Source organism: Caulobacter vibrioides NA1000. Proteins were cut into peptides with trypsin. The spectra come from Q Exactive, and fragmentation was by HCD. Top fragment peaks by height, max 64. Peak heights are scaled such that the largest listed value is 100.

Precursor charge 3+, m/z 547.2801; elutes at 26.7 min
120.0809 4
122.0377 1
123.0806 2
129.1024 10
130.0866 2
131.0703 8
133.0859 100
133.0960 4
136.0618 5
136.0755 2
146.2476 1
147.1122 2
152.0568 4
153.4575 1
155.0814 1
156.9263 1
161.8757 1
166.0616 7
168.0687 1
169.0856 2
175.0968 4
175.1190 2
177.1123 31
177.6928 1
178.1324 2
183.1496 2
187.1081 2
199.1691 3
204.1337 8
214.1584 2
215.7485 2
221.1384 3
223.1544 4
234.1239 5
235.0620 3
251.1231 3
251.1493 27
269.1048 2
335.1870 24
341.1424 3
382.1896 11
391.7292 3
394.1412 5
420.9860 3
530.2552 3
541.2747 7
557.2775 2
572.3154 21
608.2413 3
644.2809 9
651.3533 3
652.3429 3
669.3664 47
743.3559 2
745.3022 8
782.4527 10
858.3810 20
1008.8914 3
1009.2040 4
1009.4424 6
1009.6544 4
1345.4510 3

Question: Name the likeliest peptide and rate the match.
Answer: LHMFDVDLPPRDGK 0.99

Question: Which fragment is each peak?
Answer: 669.37 [y6] | 251.15 [b2] | 335.19 [y6++] | 572.32 [y5] | 858.38 [b7] | 382.19 [b3] | 782.45 [y7] | 129.10 [y1-H2O] | 644.28 [b5] | 204.13 [y2] | 541.27 [precursor-H2O+++] | 394.14 [internal-MFD] | 223.15 [a2] | 120.08 [immonium F] | 652.34 [y6-NH3] | 651.35 [y6-H2O] | 391.73 [y7++] | 743.36 [b6] | 147.11 [y1] | 187.11 [y2-NH3] | 269.10 [internal-HM] | 130.09 [y1-NH3]

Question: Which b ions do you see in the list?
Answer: b2, b3, b5, b6 and b7.